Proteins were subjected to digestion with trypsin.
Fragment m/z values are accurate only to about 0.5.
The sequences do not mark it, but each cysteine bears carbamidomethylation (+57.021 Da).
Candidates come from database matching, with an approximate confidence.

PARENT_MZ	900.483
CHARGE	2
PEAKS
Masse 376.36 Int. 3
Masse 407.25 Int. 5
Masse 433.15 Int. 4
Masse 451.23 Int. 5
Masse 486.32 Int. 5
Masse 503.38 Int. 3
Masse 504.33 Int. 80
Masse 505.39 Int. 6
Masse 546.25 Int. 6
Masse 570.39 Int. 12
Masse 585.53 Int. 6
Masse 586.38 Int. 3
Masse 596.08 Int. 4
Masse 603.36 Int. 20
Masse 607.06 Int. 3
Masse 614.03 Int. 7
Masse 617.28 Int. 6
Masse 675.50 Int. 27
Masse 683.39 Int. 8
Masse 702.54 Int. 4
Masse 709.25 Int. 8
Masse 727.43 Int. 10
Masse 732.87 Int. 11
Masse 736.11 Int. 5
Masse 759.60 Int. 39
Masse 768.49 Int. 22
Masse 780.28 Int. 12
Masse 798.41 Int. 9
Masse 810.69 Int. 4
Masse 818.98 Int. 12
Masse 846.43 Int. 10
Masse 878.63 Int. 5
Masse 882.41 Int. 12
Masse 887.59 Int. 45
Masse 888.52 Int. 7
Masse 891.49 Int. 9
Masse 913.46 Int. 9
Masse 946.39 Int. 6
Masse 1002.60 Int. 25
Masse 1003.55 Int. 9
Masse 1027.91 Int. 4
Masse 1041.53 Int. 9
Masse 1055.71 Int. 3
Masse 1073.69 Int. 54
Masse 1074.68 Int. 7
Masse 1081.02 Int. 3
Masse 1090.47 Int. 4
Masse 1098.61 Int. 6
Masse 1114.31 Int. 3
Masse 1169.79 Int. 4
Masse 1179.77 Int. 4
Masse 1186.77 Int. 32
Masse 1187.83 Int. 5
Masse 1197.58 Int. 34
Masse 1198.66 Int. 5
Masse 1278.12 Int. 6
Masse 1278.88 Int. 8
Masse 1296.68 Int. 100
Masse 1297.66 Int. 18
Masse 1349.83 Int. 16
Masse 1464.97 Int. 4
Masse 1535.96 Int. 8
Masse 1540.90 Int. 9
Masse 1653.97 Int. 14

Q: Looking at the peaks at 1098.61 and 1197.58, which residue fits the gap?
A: The two peaks differ by 98.97; this matches valine (V), residue mass 99.07.

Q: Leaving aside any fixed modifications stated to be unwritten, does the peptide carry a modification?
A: The answer is no.

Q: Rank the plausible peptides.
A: YTADYLADKGVVPFLK
Confidence: 0.99

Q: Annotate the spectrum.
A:
b12	1296.68
y4	504.33
y10	1073.69
y8	887.59
y7	759.60
b11	1197.58
y11	1186.77
y12++	675.50
y9	1002.60
y14++	768.49
y5	603.36
b12 isotope	1297.66
y12	1349.83
b15	1653.97
b7-H2O	780.28
y13++	732.87
b6	727.43
b14	1540.90
b8	913.46
prec-H2O++	891.49
b9	1041.53
b7	798.41
y9 isotope	1003.55
y14	1535.96
b6-H2O	709.25
y10 isotope	1074.68
y8 isotope	888.52
y4 isotope	505.39
b10	1098.61
y3	407.25
y4-H2O	486.32
b11 isotope	1198.66
y11 isotope	1187.83
b4	451.23
y6	702.54
y13	1464.97
b4-H2O	433.15
y11-NH3	1169.79
y10-H2O	1055.71

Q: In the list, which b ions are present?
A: b4, b6, b7, b8, b9, b10, b11, b12, b14 and b15.

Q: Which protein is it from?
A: Fructose-bisphosphate aldolase class 1 (fda, A6QK93), residues 86 to 101.

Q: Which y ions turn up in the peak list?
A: y3, y4, y5, y6, y7, y8, y9, y10, y11, y12, y13 and y14.

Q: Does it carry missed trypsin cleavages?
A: Yes: after K9 (1 in all).